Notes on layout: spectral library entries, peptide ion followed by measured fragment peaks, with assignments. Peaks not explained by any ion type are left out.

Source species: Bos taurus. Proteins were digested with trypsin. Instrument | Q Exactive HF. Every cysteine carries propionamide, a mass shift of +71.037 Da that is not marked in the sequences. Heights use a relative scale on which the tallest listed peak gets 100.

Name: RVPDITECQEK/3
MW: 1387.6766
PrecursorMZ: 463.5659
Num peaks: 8
129.10 27 y1-H2O
147.11 17 y1
256.18 18 b2
468.25 100 b4
578.25 14 y4
581.34 36 b5
707.30 23 y5
808.35 20 y6
Chance of being right: 0.99

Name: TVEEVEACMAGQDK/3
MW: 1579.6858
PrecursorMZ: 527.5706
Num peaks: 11
129.10 100 y1-H2O
130.09 16 y1-NH3
147.11 30 y1
173.13 35 a2
183.11 10 b2-H2O
201.12 27 b2
447.22 28 y4
459.21 8 b4
518.26 37 y5
649.30 27 y6
894.38 8 y8
Chance of being right: 0.98

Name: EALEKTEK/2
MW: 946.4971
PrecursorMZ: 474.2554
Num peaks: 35
74.06 3 imm. T
84.04 7 imm. E-H2O
84.08 29 imm. K-NH3
86.10 82 imm. L/I
101.11 2 imm. K
102.06 22 a1
129.10 49 y1-H2O
130.09 17 y1-NH3
147.11 35 y1
157.13 3 internal AL-CO
173.09 20 a2
183.08 13 b2-H2O
185.13 2 internal AL
201.09 18 b2
215.14 3 internal LE-CO
230.15 3 internal KT
243.13 6 internal LE
258.14 8 y2-H2O
276.16 5 y2
296.16 7 b3-H2O
308.67 4 y5-H2O 2+
317.67 2 y5 2+
359.19 5 y3-H2O
374.22 19 y6 2+
377.20 14 y3
409.74 14 y7 2+
465.25 100 precursor-H2O 2+
487.29 4 y4-H2O
505.30 15 y4
616.33 6 y5-H2O
634.34 19 y5
654.34 2 b6-H2O
747.43 15 y6
783.39 3 b7-H2O
818.47 2 y7
Chance of being right: 0.99

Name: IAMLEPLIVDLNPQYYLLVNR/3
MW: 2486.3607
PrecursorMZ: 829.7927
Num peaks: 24
175.12 25 y1
183.15 12 internal PL-CO
185.13 21 b2
211.14 14 internal PL
226.12 33 internal PQ
243.13 15 internal LE
289.16 12 y2
316.17 22 b3
324.22 14 internal PLI
388.23 20 y3
389.18 7 internal PQY
445.21 20 internal AMLE
501.31 22 y4
538.32 29 internal PLIVD
558.29 14 b5
574.80 10 y9-NH3 2+
583.32 27 y9 2+
768.43 14 b7
940.52 50 y7
1051.55 8 y8-NH3
1068.59 15 y8
1165.63 100 y9
1279.68 16 y10
1507.80 13 y12
Chance of being right: 0.99

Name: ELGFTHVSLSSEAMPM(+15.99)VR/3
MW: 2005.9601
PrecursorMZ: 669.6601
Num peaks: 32
173.13 5 internal SL-CO
175.12 10 y1
183.11 11 internal SL-H2O
189.09 6 internal SE-CO
201.12 9 internal SL
215.14 40 a2
217.08 11 internal SE
225.12 12 b2-H2O
243.13 9 b2
259.64 26 y4 2+
270.11 5 internal SEA-H2O
288.12 6 internal SEA
454.28 44 y4-CH4SO
518.28 100 y4
527.27 5 b10-H2O 2+
585.32 8 y5-CH4SO
649.32 31 y5
656.36 22 y6-CH4SO
667.32 9 b6-H2O
720.35 41 y6
766.39 15 b7-H2O
784.40 7 b7
785.40 11 y7-CH4SO
849.39 12 y7
853.42 19 b8-H2O
854.41 9 y15 2+
872.43 8 y8-CH4SO
936.44 8 y8
966.50 10 b9-H2O
1023.46 8 y9
1053.54 8 b10-H2O
1140.57 7 b11-H2O
Chance of being right: 0.99

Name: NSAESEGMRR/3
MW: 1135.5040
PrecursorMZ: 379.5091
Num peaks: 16
84.04 31 imm. E-H2O
87.06 47 a1
102.06 30 imm. E
112.09 17 imm. R-NH3
158.09 19 y1-NH3
174.09 23 a2
175.12 53 y1
202.08 12 b2
260.15 25 y4 2+
324.67 12 y5 2+
368.18 67 y6 2+
423.70 42 y7-H2O 2+
432.70 100 y7 2+
468.22 61 y8 2+
502.26 11 y4-NH3
511.74 39 y9 2+
Chance of being right: 0.99